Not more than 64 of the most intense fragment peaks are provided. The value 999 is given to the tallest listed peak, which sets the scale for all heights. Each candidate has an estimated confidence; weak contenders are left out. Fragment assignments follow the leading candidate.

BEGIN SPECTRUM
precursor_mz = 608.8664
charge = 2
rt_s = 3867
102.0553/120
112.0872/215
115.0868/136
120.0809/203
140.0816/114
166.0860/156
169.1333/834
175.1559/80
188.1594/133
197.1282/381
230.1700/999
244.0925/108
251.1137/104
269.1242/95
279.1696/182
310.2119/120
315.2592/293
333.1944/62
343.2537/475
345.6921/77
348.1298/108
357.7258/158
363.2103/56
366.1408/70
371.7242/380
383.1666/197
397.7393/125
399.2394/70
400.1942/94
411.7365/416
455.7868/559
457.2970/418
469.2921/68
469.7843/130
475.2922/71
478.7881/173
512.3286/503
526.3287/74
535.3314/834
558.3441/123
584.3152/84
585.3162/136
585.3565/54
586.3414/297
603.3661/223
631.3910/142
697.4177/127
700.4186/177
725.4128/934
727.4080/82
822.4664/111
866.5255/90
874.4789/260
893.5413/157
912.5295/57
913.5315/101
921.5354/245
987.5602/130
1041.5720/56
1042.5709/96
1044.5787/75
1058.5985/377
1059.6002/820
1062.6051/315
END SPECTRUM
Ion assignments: immonium E 102.06, immonium R-NH3 112.09, immonium F 120.08, y1 166.09, whole tag 230.17, y2 279.17, internal-PVI 310.21, a1 315.26, b1 343.25, b4-NH3++ 363.21, b4++ 371.72, internal-NER 400.19, b5-NH3++ 411.74, b2 457.30, b6++ 469.78, y4 475.29, b7++ 526.33, a3 558.34, b3 586.34, y5 631.39, b4-NH3 725.41, b5-NH3 822.47, y7 874.48, b6-NH3 921.54
Candidate sequences:
#1 [TMT6plex]-INERPVIF	very strong
Chemical formula: C54[13C]4H94N13[15N]O14
Calculated mass: 1215.7178 Da
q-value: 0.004
Species: Oryctolagus cuniculus
Cleavage: one end was not made by the enzyme
Order taken from the database: P5-V6

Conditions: Organism(s): Oryctolagus cuniculus. Experimental condition: strain: New Zealand White; material: left ventricular myocardium; tmt channels: daunorubicin-treated and saline control, 3 animals each. Peptides were produced with trypsin as the protease. Instrument: Q Exactive; fragmentation: HCD.